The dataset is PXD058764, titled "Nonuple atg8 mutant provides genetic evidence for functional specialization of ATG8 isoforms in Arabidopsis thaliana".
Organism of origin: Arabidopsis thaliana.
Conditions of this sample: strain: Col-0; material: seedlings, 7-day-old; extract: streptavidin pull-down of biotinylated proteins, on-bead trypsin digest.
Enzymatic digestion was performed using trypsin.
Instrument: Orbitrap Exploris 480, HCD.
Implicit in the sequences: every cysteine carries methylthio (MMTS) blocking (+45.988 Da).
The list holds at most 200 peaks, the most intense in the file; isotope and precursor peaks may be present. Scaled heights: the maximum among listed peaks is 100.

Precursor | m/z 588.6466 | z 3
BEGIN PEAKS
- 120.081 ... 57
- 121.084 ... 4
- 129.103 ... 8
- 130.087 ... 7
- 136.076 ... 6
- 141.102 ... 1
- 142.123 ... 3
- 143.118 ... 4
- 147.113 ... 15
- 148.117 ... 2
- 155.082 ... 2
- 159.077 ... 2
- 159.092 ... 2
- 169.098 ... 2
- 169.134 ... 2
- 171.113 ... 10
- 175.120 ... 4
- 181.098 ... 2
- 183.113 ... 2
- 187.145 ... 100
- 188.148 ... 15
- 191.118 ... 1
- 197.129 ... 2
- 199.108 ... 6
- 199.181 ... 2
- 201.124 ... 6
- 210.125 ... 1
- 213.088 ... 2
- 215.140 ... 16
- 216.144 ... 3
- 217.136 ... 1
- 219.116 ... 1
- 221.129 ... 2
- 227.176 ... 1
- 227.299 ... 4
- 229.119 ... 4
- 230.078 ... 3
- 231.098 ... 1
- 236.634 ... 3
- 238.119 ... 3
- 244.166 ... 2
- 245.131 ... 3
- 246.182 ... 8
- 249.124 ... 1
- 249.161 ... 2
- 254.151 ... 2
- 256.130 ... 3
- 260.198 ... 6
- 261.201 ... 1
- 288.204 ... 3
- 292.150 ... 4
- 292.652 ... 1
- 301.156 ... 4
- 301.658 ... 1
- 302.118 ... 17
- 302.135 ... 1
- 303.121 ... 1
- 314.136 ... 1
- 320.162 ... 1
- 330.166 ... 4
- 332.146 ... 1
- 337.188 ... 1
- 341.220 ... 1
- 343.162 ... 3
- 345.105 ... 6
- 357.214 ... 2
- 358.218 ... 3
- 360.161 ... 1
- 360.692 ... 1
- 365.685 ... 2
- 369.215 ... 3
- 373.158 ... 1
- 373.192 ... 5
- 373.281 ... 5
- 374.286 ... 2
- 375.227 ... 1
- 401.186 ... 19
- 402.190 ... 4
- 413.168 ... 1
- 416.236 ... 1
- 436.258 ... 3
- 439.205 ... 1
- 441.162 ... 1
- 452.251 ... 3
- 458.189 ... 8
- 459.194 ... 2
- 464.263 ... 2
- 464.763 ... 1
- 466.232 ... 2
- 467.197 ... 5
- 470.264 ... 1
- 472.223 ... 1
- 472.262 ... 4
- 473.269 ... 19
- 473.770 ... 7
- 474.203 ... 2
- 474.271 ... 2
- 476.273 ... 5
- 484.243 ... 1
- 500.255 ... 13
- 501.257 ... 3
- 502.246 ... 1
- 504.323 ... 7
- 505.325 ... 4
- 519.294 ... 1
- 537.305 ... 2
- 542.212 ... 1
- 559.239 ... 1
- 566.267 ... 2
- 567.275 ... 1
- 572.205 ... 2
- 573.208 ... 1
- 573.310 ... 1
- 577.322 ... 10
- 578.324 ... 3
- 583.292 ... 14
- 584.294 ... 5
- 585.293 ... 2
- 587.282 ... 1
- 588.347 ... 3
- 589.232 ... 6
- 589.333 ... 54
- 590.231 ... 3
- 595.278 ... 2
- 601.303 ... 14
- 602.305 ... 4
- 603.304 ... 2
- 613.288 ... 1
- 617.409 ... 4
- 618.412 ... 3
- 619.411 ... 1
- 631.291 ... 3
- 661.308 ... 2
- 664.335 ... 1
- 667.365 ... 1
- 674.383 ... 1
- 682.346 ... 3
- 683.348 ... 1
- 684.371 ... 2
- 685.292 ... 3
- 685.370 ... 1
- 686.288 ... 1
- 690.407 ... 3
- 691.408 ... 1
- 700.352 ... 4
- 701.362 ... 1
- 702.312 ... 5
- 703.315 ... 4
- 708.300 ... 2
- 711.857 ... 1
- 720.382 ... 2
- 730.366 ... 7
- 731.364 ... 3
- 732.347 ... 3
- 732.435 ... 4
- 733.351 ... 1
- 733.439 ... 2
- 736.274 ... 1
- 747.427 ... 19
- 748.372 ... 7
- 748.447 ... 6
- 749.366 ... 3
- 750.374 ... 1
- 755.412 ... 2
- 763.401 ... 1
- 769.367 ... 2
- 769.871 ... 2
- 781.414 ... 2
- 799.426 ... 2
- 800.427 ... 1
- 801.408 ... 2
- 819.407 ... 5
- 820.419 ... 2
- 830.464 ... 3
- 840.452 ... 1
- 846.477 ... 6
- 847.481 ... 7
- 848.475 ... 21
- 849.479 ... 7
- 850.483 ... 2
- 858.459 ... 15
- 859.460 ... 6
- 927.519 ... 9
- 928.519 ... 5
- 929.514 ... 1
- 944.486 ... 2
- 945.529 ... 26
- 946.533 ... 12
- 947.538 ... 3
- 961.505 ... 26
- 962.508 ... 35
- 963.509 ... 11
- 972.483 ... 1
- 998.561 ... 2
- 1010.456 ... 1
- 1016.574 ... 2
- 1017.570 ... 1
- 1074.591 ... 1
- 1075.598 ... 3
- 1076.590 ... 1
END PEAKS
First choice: PGM[+15.9949]VVTFAPTGLTTEVK
Match confidence: high
Alternatives: P[+15.9949]GMVVTFAPTGLTTEVK (very low)
PTMs: oxidation on M3; Residues whose order the peaks leave open: P1-G2
Assigned peaks (top candidate):
120.08 → F immonium
121.08 → F immonium isotope
129.10 → y1-H2O
130.09 → y1-NH3
141.10 → int(AP-CO)
143.12 → int(GL-CO)
147.11 → y1
148.12 → y1 isotope
155.08 → b2
159.08 → int(TG)
169.10 → int(AP)
171.11 → int(GL)
181.10 → int(PT-H2O)
183.11 → int(VT-H2O)
187.15 → int(LT-CO)
188.15 → int(LT-CO) isotope
191.12 → int(FA-CO)
197.13 → int(LT-H2O)
199.11 → int(PT)
201.12 → int(VT)
213.09 → int(TE-H2O)
215.14 → int(LT)
216.14 → int(LT) isotope
219.12 → int(FA)
221.13 → int(TF-CO)
229.12 → int(EV)
231.10 → int(TE)
238.12 → b3-CH4SO
246.18 → y2
249.12 → int(TF)
256.13 → int(PTG)
302.12 → b3
303.12 → b3 isotope
314.14 → int(TTE-H2O)
320.16 → int(TFA)
330.17 → int(TEV)
332.15 → int(TTE)
337.19 → b4-CH4SO
357.21 → y3-H2O
369.22 → int(PTGL)
373.19 → a4
375.23 → y3
401.19 → b4
402.19 → b4 isotope
436.26 → b5-CH4SO
464.26 → y9-H2O^2
464.76 → y9-H2O^2 isotope
470.26 → int(PTGLT)
472.26 → a5
473.27 → y9^2
473.77 → y9^2 isotope
474.27 → y9^2 2nd isotope
476.27 → y4
500.26 → b5
501.26 → b5 isotope
537.31 → b6-CH4SO
573.31 → y11-H2O^2
577.32 → y5
578.32 → y5 isotope
583.29 → b6-H2O
584.29 → b6-H2O isotope
585.29 → b6-H2O 2nd isotope
601.30 → b6
602.31 → b6 isotope
603.30 → b6 2nd isotope
684.37 → b7-CH4SO
685.37 → b7-CH4SO isotope
690.41 → y6
691.41 → y6 isotope
720.38 → a7
730.37 → b7-H2O
731.36 → b7-H2O isotope
747.43 → y7
748.37 → b7
755.41 → b8-CH4SO
819.41 → b8
830.46 → y8-H2O
848.48 → y8
849.48 → y8 isotope
850.48 → y8 2nd isotope
927.52 → y9-H2O
928.52 → y9-H2O isotope
945.53 → y9
946.53 → y9 isotope
947.54 → y9 2nd isotope
998.56 → y10-H2O
1016.57 → y10
1017.57 → y10 isotope